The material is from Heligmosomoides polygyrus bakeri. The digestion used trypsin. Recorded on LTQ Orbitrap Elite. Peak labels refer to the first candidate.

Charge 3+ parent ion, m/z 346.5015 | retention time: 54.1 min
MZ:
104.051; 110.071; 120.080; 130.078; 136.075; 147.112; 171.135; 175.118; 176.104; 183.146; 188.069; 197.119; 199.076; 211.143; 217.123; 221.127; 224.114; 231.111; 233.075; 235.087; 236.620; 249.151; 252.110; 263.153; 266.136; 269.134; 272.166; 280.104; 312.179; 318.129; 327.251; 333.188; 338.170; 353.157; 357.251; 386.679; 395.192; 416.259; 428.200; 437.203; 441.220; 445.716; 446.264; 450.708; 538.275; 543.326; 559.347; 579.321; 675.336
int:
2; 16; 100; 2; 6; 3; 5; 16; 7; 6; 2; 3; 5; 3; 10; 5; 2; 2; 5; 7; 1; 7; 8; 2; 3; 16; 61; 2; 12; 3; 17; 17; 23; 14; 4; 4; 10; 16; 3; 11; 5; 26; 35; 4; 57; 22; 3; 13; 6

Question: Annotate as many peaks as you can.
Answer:
ion	m/z
imm H	110.07
imm F	120.08
y1	175.12
a2	221.13
internal NH-CO	224.11
b2-H2O	231.11
internal NH	252.11
y2	312.18
y5^2	338.17
internal TNH	353.16
y6-NH3^2	386.68
y6^2	395.19
y7-NH3^2	437.20
y3	441.22
y7^2	445.72
y4	538.28
y5	675.34

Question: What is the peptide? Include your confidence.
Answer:
  FTNHPEHR [near certain, 99%]

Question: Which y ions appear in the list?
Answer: y1, y2, y3, y4, y5, y6 and y7.